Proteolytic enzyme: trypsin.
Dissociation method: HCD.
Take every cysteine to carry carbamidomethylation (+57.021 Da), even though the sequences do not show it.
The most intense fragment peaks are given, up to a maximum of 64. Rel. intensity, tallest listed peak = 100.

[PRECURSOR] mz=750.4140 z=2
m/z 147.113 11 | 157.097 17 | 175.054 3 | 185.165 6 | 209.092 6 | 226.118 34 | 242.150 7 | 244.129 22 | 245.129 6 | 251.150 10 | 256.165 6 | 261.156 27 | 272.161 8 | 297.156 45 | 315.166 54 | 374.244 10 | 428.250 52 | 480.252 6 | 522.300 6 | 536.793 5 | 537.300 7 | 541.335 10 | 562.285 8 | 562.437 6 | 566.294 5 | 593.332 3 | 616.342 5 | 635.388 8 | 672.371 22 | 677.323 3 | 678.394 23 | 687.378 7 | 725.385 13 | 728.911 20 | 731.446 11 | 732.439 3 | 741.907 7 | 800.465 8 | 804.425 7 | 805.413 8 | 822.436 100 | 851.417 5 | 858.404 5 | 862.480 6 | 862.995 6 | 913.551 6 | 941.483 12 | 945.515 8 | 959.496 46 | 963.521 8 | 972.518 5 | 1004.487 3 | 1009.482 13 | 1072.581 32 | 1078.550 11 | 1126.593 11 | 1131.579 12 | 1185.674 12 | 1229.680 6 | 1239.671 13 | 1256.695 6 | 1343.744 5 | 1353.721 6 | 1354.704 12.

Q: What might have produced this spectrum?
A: [+43.0058]-ISAILHPSTYLNK
Certainty: 99%
Close rivals: none

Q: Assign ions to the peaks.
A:
* 147.113 = y1
* 157.097 = b1
* 226.118 = b2-H2O
* 244.129 = b2
* 251.150 = internal LH
* 261.156 = y2
* 272.161 = internal SAI
* 297.156 = b3-H2O
* 315.166 = b3
* 374.244 = y3
* 428.250 = b4
* 480.252 = y8++
* 536.793 = y9++
* 537.300 = y4
* 541.335 = b5
* 562.285 = internal PSTYL
* 593.332 = y10++
* 672.371 = y12++
* 678.394 = b6
* 725.385 = y6
* 741.907 = precursor-NH3++
* 804.425 = y7-H2O
* 805.413 = y7-NH3
* 822.436 = y7
* 862.480 = b8
* 941.483 = y8-H2O
* 945.515 = b9-H2O
* 959.496 = y8
* 963.521 = b9
* 1072.581 = y9
* 1126.593 = b10
* 1185.674 = y10
* 1239.671 = b11
* 1256.695 = y11
* 1343.744 = y12
* 1353.721 = b12

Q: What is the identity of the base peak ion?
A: Ion: y7. m/z: 822.436. Corresponds to the last 7 residues (PSTYLNK), charge 1+.

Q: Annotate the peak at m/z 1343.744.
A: Peak at m/z 1343.744, assigned y12: the last 12 residues (SAILHPSTYLNK), charge 1+.

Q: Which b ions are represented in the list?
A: b1, b2, b3, b4, b5, b6, b8, b9, b10, b11 and b12.